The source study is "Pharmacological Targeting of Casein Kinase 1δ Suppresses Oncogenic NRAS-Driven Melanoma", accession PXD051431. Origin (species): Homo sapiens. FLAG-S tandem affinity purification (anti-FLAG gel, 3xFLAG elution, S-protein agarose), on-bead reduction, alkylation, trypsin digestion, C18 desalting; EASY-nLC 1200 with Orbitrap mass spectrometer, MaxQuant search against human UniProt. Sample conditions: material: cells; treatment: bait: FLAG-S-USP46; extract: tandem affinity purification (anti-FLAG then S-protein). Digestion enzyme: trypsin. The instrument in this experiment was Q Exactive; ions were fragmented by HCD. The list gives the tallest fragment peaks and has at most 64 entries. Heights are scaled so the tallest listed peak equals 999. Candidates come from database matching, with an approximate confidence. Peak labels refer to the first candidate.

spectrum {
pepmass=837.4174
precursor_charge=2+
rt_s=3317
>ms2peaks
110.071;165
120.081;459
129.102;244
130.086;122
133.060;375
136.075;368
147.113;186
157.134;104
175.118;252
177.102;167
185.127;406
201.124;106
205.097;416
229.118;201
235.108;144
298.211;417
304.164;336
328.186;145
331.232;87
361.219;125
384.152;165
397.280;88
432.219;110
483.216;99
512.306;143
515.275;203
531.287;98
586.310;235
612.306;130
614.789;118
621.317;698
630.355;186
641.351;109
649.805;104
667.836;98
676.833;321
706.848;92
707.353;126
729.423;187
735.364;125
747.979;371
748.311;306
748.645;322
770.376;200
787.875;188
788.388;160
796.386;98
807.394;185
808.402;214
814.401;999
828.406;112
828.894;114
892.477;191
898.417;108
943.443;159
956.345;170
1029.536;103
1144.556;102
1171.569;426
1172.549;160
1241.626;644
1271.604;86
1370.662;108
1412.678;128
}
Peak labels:
* 175.118 = y1
* 432.219 = y4
* 531.287 = y5
* 630.355 = y6
* 729.423 = y7
* 892.477 = y8
* 1029.536 = y9
* 515.275 = y9++
* 1144.556 = y10
* 1241.626 = y11
* 621.317 = y11++
* 735.364 = y13++
* 205.097 = b2
* 304.164 = b3
* 1370.662 = b13
* 612.306 = y11-H2O++
* 676.833 = b13-H2O++
* 177.102 = a2
* 828.406 = p-H2O++
* 828.894 = p-NH3++
* 201.124 = VE-CO internal
* 229.118 = VE internal
* 298.211 = VVV internal
* 110.071 = H immonium
* 120.081 = F immonium
* 136.075 = Y immonium
Possible identities:
1. GFVEPDHYVVVGAQ[+0.9840]R (confidence 0.60)
2. none of these (confidence 0.40)